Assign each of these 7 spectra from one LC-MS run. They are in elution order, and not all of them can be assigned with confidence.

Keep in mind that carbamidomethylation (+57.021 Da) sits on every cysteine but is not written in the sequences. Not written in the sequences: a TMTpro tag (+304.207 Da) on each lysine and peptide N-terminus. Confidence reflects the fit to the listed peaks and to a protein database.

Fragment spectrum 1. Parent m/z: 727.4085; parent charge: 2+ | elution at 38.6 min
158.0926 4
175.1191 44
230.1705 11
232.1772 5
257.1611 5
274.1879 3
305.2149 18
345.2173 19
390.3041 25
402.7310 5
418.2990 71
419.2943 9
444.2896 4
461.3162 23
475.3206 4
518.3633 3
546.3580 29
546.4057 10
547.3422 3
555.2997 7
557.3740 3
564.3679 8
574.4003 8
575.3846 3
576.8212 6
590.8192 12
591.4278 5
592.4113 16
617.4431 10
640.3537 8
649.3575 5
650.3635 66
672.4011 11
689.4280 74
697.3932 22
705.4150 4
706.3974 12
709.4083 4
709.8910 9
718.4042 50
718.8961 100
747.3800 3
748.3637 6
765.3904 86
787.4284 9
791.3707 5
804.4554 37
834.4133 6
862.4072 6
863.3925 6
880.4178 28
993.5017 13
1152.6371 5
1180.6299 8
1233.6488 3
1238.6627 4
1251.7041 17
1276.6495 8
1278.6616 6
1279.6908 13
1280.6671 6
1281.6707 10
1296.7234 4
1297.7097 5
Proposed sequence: RLN[+0.9840]DFASAVR
Reliability: high, 99%
Formula: C57[13C]7H105N17[15N]2O19; Share of listed intensity explained: 66%; From protein: Cytochrome c oxidase subunit 5A, mitochondrial (Cox5a, P12787)
Identified fragments: y1-NH3 (158.0926), y1 (175.1191), y2-NH3 (257.1611), y2 (274.1879), intact tag (305.2149), b1 (461.3162), a2 (546.4057), b7^2 (555.2997), b2-NH3 (557.3740), b2 (574.4003), b8^2 (590.8192), b9^2 (640.3537), y6 (650.3635), b3-NH3 (672.4011), b3 (689.4280), p-H2O^2 (718.4042), p-NH3^2 (718.8961), y7-H2O (747.3800), y7-NH3 (748.3637), y7 (765.3904), b4-NH3 (787.4284), b4 (804.4554), y8-H2O (862.4072), y8-NH3 (863.3925), y8 (880.4178), y9 (993.5017), a8 (1152.6371), b8 (1180.6299), a9 (1251.7041), b9 (1279.6908)

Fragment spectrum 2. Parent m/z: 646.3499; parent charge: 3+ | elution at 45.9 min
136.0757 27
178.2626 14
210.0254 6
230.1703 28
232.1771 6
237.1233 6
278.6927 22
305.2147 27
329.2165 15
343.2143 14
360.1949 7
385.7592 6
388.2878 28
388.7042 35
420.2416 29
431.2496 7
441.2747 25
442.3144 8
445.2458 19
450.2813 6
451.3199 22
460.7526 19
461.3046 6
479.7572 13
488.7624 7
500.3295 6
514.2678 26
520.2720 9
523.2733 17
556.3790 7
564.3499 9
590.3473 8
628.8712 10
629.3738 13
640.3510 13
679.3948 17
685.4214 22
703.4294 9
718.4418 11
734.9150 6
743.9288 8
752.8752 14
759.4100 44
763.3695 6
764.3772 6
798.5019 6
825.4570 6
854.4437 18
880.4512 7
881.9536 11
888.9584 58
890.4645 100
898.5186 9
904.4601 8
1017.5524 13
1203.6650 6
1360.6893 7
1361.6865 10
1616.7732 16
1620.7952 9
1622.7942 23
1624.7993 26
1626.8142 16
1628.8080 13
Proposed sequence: DLGLAQDSATSTK with a sodium ion in place of a proton (+21.982 Da) (unlocalised)
Reliability: very low, 30%
Alternatives: anything else - medium, 70%
Identified fragments: intact tag (305.2147), b1 (420.2416), y1 (451.3199), b3 (590.3473), p-H2O^3 (640.3510), b4-H2O (685.4214), b4 (703.4294), y12^2 (759.4100), y6 (898.5186)

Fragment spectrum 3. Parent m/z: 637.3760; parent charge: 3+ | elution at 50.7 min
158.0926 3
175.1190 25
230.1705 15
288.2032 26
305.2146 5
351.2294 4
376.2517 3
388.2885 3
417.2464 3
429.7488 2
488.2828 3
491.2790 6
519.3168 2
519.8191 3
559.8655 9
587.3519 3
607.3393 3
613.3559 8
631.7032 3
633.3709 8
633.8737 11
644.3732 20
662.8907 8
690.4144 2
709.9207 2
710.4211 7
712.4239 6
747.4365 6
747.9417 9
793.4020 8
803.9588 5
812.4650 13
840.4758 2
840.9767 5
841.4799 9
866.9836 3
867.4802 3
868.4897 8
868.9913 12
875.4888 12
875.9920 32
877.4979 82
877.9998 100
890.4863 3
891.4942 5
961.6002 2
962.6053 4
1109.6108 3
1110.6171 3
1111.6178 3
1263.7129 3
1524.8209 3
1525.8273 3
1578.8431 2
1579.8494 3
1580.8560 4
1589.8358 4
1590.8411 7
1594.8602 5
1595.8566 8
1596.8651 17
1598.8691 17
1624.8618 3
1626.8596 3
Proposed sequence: ADNKLDINLER as its M+1 isotope
Reliability: medium, 70%
Alternatives: anything else - very low, 30%
Identified fragments: y1-NH3 (158.0926), y1 (175.1190), intact tag (305.2146), b1 (376.2517), y3 (417.2464), b2 (491.2790), b4^2 (519.3168), b4^2 iso1 (519.8191), b6^2 (633.3709), b6^2 iso1 (633.8737), y5 (644.3732), y9^2 (709.9207), y9^2 iso1 (710.4211)

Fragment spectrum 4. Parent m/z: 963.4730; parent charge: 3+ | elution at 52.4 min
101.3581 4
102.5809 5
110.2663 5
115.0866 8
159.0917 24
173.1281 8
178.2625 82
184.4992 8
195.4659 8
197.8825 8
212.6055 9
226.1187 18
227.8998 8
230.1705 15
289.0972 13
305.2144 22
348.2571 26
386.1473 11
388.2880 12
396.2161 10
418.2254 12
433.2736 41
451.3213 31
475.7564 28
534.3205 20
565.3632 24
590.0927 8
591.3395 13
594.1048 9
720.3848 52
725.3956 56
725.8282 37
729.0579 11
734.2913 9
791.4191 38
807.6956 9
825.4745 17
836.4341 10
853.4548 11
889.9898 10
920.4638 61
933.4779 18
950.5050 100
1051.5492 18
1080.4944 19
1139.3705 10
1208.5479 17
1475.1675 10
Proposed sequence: QTGEAECQANGWSLTPQCNK as its M+1 isotope
Reliability: high, 98%
Formula: C108[13C]14H193N31[15N]4O41S2; Share of listed intensity explained: 63%; From protein: Coagulation factor XIII B chain (F13b, Q07968)
Identified fragments: W immonium (159.0917), internal PQ (226.1187), internal CQ (289.0972), intact tag (305.2144), internal PQC (386.1473), b1 (433.2736), y1 (451.3213), y5^2 (475.7564), b2 (534.3205), y2 (565.3632), b3 (591.3395), b4 (720.3848), y3 (725.3956), b5 (791.4191), y4 (853.4548), b6 (920.4638), y5-NH3 (933.4779), y5 (950.5050), y6 (1051.5492), b7 (1080.4944), b8 (1208.5479)

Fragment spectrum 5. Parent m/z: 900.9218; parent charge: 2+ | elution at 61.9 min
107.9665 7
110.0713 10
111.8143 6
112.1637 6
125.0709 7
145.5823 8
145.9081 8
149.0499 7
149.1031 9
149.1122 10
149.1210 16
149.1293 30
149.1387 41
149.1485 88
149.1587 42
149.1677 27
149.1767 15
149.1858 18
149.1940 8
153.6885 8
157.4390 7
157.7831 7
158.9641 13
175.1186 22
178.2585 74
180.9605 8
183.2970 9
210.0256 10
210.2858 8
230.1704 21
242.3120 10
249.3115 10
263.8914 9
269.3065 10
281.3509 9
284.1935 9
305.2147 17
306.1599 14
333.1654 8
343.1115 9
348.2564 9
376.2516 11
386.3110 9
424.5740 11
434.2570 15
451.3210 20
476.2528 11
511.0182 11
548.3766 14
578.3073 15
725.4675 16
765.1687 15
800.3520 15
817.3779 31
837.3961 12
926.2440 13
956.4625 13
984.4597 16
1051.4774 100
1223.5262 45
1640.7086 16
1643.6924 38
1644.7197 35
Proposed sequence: ASN[+0.9840]GDSFPWNNMR
Reliability: high, 99%
Formula: C71[13C]7H114N20[15N]2O25S; Share of listed intensity explained: 28%
Identified fragments: y1 (175.1186), intact tag (305.2147), y2 (306.1599), a1 (348.2564), b1 (376.2516), b3 (578.3073), y6-NH3 (800.3520), y6 (817.3779), b6 (837.3961), a7 (956.4625), b7 (984.4597), y8 (1051.4774), y10 (1223.5262)

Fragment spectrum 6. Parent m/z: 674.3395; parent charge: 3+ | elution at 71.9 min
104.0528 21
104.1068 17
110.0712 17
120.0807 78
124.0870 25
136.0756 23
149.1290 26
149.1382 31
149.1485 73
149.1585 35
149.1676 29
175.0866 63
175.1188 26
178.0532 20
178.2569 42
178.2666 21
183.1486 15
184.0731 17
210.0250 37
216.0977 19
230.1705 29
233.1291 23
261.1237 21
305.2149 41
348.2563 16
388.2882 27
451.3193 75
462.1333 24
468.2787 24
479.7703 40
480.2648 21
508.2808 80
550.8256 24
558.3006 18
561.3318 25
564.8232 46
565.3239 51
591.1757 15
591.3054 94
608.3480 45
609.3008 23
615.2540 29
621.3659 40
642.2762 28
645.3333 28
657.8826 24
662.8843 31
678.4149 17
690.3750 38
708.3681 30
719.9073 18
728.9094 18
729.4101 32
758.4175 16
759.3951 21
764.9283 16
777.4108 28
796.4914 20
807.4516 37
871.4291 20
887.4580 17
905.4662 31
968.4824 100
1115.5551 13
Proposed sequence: NGDVSQFPYVEFTGR as its M+1 isotope
Reliability: fairly high, 90%
Formula: C85[13C]7H135N21[15N]2O28; Share of listed intensity explained: 28%; From protein: Transmembrane protein 106B (Tmem106b, Q80X71)
Identified fragments: F immonium (120.0807), Y immonium (136.0756), y1 (175.1188), intact tag (305.2149), b3 (591.3054), y5 (609.3008), b4 (690.3750), y6 (708.3681), b5-H2O (759.3951), b5 (777.4108), y7 (871.4291), b6-H2O (887.4580), b6 (905.4662), y8 (968.4824), y9 (1115.5551)

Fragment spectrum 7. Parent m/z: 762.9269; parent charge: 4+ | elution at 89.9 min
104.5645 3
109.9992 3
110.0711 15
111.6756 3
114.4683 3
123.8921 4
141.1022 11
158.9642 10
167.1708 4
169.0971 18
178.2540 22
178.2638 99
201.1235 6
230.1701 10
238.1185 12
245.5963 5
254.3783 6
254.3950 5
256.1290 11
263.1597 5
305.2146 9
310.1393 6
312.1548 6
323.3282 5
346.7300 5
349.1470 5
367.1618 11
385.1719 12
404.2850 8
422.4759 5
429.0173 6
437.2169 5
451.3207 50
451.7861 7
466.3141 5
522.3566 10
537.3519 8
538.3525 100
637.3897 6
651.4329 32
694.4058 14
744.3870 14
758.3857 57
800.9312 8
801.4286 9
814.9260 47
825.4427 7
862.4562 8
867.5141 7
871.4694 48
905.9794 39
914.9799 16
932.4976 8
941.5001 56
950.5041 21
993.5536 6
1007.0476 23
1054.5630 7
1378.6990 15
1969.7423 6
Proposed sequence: VSLGDSSLEADHIISAIPASELSK as its M+1 isotope
Reliability: high, 99%
Formula: C121[13C]14H225N29[15N]4O45; Share of listed intensity explained: 65%; From protein: Protoporphyrinogen oxidase (Ppox, P51175)
Identified fragments: H immonium (110.0711), internal PA-CO (141.1022), internal PA (169.0971), internal SL (201.1235), internal PAS-H2O (238.1185), internal PAS (256.1290), intact tag (305.2146), internal PASE (385.1719), b1 (404.2850), internal ADHI (437.2169), y1 (451.3207), y2 (538.3525), y3 (651.4329), b12^2 (758.3857), b13^2 (814.9260), b14-H2O^2 (862.4562), y5 (867.5141), b14^2 (871.4694), b15-H2O^2 (905.9794), b15^2 (914.9799), b7-H2O (932.4976), b16-H2O^2 (941.5001), b7 (950.5041), b17^2 (1007.0476), b11 (1378.6990)

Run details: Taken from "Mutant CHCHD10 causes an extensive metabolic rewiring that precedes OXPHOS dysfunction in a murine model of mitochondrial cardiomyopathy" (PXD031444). The sample was sourced from Mus musculus. For digestion, trypsin was used. MS2 spectra: HCD, acquired on Orbitrap Fusion Lumos.